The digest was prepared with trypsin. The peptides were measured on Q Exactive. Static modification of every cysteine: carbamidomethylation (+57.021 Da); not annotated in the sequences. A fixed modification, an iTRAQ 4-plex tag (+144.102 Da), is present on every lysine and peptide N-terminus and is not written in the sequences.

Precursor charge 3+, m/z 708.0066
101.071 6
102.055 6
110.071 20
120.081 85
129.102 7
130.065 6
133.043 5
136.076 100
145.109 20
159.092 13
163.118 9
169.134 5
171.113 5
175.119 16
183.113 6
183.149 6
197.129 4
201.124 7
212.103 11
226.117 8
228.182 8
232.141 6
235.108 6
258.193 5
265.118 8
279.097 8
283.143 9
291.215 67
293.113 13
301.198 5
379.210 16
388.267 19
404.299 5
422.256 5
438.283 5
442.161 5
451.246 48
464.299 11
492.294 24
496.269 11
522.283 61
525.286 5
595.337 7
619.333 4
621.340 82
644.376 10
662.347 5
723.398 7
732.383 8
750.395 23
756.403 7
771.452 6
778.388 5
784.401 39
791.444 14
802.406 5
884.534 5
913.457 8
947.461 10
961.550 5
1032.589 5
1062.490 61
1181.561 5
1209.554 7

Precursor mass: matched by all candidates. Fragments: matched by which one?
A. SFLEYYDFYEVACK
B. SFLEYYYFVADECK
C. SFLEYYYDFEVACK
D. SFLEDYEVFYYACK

The peptide is SFLEYYDFYEVACK (A).

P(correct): 99%
Peak labels:
m/z 102.055: imm E
m/z 120.081: imm F
m/z 133.043: imm C(cam)
m/z 136.076: imm Y
m/z 145.109: cleaved tag
m/z 171.113: internal VA
m/z 232.141: b(1)
m/z 265.118: internal EY-CO
m/z 279.097: internal YD
m/z 291.215: y(1)
m/z 293.113: internal EY
m/z 379.210: b(2)
m/z 442.161: internal YYD
m/z 451.246: y(2)
m/z 464.299: a(3)
m/z 492.294: b(3)
m/z 522.283: y(3)
m/z 621.340: b(4)
m/z 732.383: y(5)-H2O
m/z 750.395: y(5)
m/z 756.403: a(5)
m/z 784.401: b(5)
m/z 913.457: y(6)
m/z 947.461: b(6)
m/z 1062.490: b(7)
m/z 1181.561: a(8)
m/z 1209.554: b(8)